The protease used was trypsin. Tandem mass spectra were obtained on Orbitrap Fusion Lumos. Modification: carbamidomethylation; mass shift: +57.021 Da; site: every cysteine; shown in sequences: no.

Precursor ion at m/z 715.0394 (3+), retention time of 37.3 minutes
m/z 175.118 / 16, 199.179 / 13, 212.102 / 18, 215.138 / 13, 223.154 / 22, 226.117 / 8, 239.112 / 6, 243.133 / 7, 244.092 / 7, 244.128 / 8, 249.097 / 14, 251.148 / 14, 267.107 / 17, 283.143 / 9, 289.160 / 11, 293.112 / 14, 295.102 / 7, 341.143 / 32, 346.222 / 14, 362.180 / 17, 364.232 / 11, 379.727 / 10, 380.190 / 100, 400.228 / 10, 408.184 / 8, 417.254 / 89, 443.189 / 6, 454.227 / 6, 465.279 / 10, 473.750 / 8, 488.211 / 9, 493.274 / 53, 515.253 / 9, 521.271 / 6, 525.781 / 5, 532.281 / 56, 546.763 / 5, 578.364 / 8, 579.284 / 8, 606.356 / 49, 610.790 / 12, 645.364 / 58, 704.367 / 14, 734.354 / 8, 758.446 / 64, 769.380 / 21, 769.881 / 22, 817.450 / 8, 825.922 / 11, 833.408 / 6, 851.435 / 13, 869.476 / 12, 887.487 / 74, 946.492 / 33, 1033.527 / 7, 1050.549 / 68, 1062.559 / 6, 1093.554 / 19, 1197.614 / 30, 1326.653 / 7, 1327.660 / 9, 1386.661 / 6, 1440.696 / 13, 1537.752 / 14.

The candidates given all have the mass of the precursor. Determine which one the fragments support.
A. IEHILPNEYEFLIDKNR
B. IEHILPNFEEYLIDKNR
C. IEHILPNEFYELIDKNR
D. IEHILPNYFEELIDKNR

Answer: C

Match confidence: firm, 99%
Fragment assignments:
y1 175.118
y2 289.160
y3 417.254
y4 532.281
y5 645.364
y6 758.446
y6(2+) 379.727
y7 887.487
y8 1050.549
y8(2+) 525.781
y9 1197.614
y10 1326.653
y11 1440.696
y12 1537.752
y12(2+) 769.380
y13(2+) 825.922
b2 243.133
b3 380.190
b4 493.274
b5 606.356
b7 817.450
b8 946.492
b8(2+) 473.750
b9 1093.554
y3-NH3 400.228
y4-NH3 515.253
y7-H2O 869.476
y8-NH3 1033.527
b3-H2O 362.180
a2 215.138
a4 465.279
a5 578.364
PN internal 212.102
HI-CO internal 223.154
EH-CO internal 239.112
NE internal 244.092
DK internal 244.128
EH-H2O internal 249.097
HI internal 251.148
EH internal 267.107
YE internal 293.112
PNE internal 341.143
HIL internal 364.232
LPNE internal 454.227
PNEF internal 488.211
y12(2+)+i 769.881
y10+i 1327.660